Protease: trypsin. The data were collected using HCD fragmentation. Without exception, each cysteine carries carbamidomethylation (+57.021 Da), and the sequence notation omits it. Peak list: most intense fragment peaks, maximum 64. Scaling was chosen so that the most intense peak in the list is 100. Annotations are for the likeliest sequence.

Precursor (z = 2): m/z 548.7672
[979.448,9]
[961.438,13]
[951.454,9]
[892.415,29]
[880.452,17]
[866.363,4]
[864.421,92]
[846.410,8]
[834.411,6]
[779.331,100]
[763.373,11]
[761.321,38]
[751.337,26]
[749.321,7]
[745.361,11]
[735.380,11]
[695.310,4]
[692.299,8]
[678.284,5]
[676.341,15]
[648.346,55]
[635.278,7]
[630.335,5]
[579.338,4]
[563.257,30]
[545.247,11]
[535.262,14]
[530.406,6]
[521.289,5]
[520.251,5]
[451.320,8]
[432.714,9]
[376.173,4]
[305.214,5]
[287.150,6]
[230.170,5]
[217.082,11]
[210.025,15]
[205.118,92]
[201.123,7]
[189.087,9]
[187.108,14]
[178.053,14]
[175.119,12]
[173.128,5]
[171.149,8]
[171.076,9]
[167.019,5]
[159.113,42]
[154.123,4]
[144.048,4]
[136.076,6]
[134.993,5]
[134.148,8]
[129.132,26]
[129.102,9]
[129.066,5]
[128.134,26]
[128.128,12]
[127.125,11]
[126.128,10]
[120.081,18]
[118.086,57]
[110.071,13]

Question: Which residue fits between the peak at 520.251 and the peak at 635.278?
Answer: gap=115.027; residue=aspartate (D); residue mass=115.027

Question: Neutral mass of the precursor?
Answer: Take the m/z, subtract 1.00728, multiply what remains by 2, and you get 1095.520 Da.

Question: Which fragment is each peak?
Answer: 118.086 = y1, 120.081 = F immonium, 173.128 = int(SI-CO), 187.108 = y2-H2O, 189.087 = a2, 201.123 = int(SI), 205.118 = y2, 217.082 = b2, 520.251 = b4, 635.278 = b5, 692.299 = b6, 751.337 = a7, 761.321 = b7-H2O, 779.331 = b7, 864.421 = a8, 880.452 = y8, 892.415 = b8, 951.454 = a9, 961.438 = b9-H2O, 979.448 = b9

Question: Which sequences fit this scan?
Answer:
1. TDFRDGSISV (confident, 99%)

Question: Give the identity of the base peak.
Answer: m/z 779.331, ion b7, the first 7 residues (TDFRDGS), charge 1+.

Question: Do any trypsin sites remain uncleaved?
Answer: 1, namely after R4.